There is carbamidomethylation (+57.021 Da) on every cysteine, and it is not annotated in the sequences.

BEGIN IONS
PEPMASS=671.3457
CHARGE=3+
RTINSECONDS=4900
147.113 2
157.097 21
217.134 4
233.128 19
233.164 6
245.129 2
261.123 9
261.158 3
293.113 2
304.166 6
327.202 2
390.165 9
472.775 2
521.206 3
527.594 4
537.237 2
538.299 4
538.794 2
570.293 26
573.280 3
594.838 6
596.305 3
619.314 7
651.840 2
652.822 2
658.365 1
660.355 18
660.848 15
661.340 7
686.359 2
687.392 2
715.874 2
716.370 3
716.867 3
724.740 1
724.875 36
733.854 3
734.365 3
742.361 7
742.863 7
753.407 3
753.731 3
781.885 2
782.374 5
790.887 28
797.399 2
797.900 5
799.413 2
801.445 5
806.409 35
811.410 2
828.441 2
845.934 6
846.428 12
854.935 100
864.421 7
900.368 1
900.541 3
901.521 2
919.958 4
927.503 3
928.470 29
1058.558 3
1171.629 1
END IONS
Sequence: (+43.01)-IFPYEMLMVTNRGRNK
ID confidence: 99%
Other contenders: -
Calculated monoisotopic mass: 2011.0132 Da; Precursor mass error: +1.0 ppm; Matched intensity: 74%; Bond coverage: 10 of 15; Protein match: Actin-binding LIM protein 1 (ABLIM1, O14639); Species: Homo sapiens; Neutral mass: 2011.015 Da; Residues the ladder does not order: V9-R14
Annotated peaks:
  854.94 y14^2+
  724.88 y12^2+
  806.41 y13^2+
  928.47 y15^2+
  570.29 y14^3+
  157.10 b1
  233.13 internal PY-28
  660.36 y11^2+
  846.43 y14-17^2+
  390.17 internal PYE
  261.12 internal PY
  619.31 y15^3+
  304.17 b2
  594.84 y10^2+
  845.93 y14-18^2+
  797.90 y13-17^2+
  919.96 y15-17^2+
  217.13 internal FP-28
  538.30 y9^2+
  261.16 y2
  1058.56 y9-17
  716.87 y12-17^2+ 13C
  716.37 y12-17^2+
  521.21 internal PYEM
  651.84 y11-17^2+
  828.44 y7-17
  245.13 internal FP
  797.40 y13-18^2+
  472.78 y8^2+
  293.11 internal YE
  715.87 y12-18^2+
  147.11 y1
  537.24 internal FPYE
  1171.63 y10-17

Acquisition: Sample species: Homo sapiens. Conditions of this sample: strain: U2OS; treatment: untreated; time: 0 h; extract: His10-SUMO-2 conjugate purification (denaturing). Protease for the digest: trypsin. Fragmentation method: HCD.